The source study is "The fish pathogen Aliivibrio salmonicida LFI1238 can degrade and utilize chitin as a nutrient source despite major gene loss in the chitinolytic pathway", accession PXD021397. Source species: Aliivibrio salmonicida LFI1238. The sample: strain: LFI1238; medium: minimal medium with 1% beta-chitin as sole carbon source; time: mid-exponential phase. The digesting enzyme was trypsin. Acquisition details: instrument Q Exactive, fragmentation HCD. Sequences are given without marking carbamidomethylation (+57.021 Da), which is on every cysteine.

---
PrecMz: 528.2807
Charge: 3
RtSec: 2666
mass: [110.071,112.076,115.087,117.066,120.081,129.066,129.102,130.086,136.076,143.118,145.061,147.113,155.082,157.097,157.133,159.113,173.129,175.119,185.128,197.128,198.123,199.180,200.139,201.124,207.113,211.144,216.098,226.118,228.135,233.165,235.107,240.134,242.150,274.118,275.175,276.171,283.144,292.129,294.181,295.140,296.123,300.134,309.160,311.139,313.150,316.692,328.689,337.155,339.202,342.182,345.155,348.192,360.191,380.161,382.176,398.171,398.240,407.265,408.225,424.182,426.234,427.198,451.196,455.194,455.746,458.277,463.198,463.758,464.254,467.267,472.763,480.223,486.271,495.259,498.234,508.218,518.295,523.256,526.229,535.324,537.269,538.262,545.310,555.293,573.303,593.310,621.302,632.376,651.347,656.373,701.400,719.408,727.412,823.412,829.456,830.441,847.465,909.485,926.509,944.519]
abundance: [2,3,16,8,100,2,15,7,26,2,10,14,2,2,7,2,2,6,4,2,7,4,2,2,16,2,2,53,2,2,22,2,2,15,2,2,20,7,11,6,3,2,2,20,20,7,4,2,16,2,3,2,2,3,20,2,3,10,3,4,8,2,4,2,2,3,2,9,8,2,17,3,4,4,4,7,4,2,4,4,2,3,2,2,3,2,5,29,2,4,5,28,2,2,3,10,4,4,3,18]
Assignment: GSFYALPQSPQLFK
How sure: 99%
Other possibilities: none
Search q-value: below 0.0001
From protein: Aspartate--tRNA ligase (aspS, B6EGJ1)
Taxon: Aliivibrio salmonicida
Order not shown by the fragments: G1-S2
Assigned peaks:
| m/z | ion |
|---|---|
| 117.066 | a2 |
| 120.081 | imm. F |
| 129.102 | y1-H2O |
| 130.086 | y1-NH3 |
| 136.076 | imm. Y |
| 145.061 | b2 |
| 147.113 | y1 |
| 157.133 | AL-CO internal |
| 185.128 | AL internal |
| 198.123 | PQ-CO internal |
| 207.113 | SF-CO internal |
| 211.144 | LP internal |
| 216.098 | QS internal |
| 226.118 | PQ internal |
| 235.107 | SF internal |
| 242.150 | QL internal |
| 274.118 | b3-H2O |
| 276.171 | y2-H2O |
| 283.144 | FY-CO internal |
| 292.129 | b3 |
| 294.181 | y2 |
| 295.140 | PQS-H2O internal |
| 311.139 | FY internal |
| 313.150 | PQS internal |
| 316.692 | y5 2+ |
| 339.202 | LPQ internal |
| 348.192 | YAL internal |
| 380.161 | SFY-H2O internal |
| 382.176 | FYA internal |
| 398.171 | SFY internal |
| 407.265 | y3 |
| 426.234 | LPQS internal |
| 427.198 | a4 |
| 455.194 | b4 |
| 463.758 | y8-H2O 2+ |
| 464.254 | y8-NH3 2+ |
| 472.763 | y8 2+ |
| 486.271 | PQLF internal |
| 495.259 | FYAL internal |
| 498.234 | a5 |
| 508.218 | b5-H2O |
| 518.295 | y4-NH3 |
| 526.229 | b5 |
| 535.324 | y4 |
| 538.262 | PQSPQ internal |
| 621.302 | b6-H2O |
| 632.376 | y5 |
| 651.347 | PQSPQL internal |
| 701.400 | y6-H2O |
| 719.408 | y6 |
| 829.456 | y7-H2O |
| 830.441 | y7-NH3 |
| 847.465 | y7 |
| 926.509 | y8-H2O |
| 944.519 | y8 |